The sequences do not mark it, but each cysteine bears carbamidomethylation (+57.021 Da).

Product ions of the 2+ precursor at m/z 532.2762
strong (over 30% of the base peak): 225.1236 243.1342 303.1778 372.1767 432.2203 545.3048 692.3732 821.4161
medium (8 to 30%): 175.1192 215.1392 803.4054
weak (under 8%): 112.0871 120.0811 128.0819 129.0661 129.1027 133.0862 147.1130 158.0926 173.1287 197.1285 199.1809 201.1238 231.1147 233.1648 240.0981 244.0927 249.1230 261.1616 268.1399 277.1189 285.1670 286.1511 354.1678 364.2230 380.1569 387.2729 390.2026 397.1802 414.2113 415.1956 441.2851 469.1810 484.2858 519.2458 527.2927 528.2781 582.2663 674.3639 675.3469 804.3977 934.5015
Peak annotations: 175.1192 [y1 +R] | 303.1778 [y2 +Q] | 432.2203 [y3 +E] | 545.3048 [y4 +L] | 692.3732 [y5 +F] | 821.4161 [y6 +E] | 934.5015 [y7 +I] | 243.1342 [b2 +(ac)-SI] | 372.1767 [b3 +E] | 519.2458 [b4 +F] | 158.0926 [y1-NH3] | 285.1670 [y2-H2O] | 286.1511 [y2-NH3] | 414.2113 [y3-H2O] | 415.1956 [y3-NH3] | 527.2927 [y4-H2O] | 528.2781 [y4-NH3] | 674.3639 [y5-H2O] | 675.3469 [y5-NH3] | 803.4054 [y6-H2O] | 225.1236 [b2-H2O] | 354.1678 [b3-H2O] | 215.1392 [a2] | 233.1648 [internal-FL-CO] | 249.1230 [internal-EF-CO] | 261.1616 [internal-FL] | 277.1189 [internal-EF] | 390.2026 [internal-IEF] | 112.0871 [imm(R-NH3)] | 120.0811 [imm(F)]
Possible sequences:
#1 (ac)-SIEFLEQR (high)
PTMs: acetylation on the N-terminus | Theoretical neutral mass: 1062.5346 Da | Bond coverage: 7 of 7 | From protein: Telomerase-binding protein EST1A (SMG6, Q86US8) | Neutral mass: 1062.538 Da

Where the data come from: In terms of species, the sample is from Homo sapiens. The protease used was trypsin. Fragmentation = HCD.